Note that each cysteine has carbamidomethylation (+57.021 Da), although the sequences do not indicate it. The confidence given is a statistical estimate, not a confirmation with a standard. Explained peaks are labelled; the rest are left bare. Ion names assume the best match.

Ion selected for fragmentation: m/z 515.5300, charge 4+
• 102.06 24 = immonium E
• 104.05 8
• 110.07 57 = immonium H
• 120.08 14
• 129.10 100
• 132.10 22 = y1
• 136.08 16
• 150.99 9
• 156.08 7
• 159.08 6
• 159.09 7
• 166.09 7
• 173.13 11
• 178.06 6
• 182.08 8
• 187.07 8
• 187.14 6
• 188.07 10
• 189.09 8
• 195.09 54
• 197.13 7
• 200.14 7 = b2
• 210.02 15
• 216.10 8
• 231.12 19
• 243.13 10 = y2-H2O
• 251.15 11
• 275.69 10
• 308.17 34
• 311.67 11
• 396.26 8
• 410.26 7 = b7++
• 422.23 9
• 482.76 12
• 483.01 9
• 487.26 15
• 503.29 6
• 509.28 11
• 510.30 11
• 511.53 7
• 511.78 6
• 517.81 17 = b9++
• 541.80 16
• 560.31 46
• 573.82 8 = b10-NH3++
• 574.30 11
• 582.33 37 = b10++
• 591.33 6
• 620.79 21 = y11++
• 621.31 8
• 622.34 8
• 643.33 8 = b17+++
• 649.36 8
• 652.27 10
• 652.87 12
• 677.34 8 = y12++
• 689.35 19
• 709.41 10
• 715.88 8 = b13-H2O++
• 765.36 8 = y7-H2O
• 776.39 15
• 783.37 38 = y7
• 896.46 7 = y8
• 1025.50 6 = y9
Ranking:
#1 AKKHLQISQEIGDRHGEL | 90%
Formula: C88H147N29O28 | Error: -3.0 ppm | Matched intensity: 31% | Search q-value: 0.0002 | Protein's organism: Homo sapiens | Precursor neutral mass: 2058.091 Da

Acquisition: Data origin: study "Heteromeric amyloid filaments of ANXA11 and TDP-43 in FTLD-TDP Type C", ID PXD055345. Species: Homo sapiens. Enzyme used for proteolysis: chymotrypsin. MS/MS on Q Exactive Plus, fragmentation by HCD.